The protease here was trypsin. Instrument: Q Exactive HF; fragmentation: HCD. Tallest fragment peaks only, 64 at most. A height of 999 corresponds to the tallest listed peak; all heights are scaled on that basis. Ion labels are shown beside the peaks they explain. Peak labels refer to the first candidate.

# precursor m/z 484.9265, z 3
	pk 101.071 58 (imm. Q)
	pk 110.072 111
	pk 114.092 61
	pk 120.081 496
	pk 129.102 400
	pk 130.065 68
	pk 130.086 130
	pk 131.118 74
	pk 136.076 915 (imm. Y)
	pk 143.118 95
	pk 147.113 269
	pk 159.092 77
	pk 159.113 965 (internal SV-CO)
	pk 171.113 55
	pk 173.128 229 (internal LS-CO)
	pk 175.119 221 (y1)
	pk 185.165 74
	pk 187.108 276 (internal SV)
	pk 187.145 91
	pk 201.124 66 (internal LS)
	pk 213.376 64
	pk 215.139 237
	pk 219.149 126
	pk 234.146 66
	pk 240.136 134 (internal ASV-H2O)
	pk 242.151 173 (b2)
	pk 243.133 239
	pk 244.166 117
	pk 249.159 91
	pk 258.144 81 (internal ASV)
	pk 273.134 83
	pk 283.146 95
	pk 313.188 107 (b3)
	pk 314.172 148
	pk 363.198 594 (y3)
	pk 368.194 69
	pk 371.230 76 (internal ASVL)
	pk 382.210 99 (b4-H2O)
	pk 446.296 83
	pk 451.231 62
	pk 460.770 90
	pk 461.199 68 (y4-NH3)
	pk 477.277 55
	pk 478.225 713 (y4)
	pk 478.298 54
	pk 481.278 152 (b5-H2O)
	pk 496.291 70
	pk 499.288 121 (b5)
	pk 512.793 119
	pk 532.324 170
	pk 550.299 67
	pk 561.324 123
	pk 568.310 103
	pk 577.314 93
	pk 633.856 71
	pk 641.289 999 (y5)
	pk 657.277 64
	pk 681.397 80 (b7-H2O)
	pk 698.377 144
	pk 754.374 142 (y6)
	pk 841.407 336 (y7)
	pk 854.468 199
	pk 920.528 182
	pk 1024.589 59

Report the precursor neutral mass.
1451.758 Da; that is (m/z − 1.00728) times 3.

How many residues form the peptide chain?
Length: 13 residues.

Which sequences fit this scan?
IQASVLSLYDSTR (prob. 99%)

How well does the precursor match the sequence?
We calculate m/z 484.9279, so the error is -3.0 ppm.

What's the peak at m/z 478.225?
That peak, m/z 478.225, is y4: the last 4 residues (DSTR), charge 1+.